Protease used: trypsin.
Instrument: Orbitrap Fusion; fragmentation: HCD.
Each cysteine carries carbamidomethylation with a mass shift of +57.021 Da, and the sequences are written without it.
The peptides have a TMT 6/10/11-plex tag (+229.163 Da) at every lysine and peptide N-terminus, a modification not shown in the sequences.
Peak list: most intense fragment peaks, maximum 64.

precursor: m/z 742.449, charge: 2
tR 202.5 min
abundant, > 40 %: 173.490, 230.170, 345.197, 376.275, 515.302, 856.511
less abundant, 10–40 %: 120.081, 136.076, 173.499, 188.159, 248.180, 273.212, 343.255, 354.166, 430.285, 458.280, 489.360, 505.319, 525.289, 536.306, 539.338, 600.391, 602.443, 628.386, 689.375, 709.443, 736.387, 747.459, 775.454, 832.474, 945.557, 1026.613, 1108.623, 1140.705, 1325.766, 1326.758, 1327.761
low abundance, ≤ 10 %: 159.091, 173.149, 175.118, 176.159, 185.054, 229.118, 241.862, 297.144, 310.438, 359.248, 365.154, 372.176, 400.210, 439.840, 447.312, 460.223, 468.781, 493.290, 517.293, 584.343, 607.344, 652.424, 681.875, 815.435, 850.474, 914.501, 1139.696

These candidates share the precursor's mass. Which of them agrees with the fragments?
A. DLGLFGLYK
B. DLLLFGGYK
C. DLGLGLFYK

DLGLFGLYK, labeled A.

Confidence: 99%
Peaks accounted for:
120.081,immonium F
136.076,immonium Y
230.170,tag ion
345.197,b(1)
359.248,y(1)-NH3
376.275,y(1)
430.285,a(2)
458.280,b(2)
515.302,b(3)
539.338,y(2)
600.391,a(4)
628.386,b(4)
652.424,y(3)
709.443,y(4)
747.459,a(5)
775.454,b(5)
832.474,b(6)
856.511,y(5)
945.557,b(7)
1026.613,y(7)
1108.623,b(8)
1139.696,y(8)
1140.705,y(8) isotope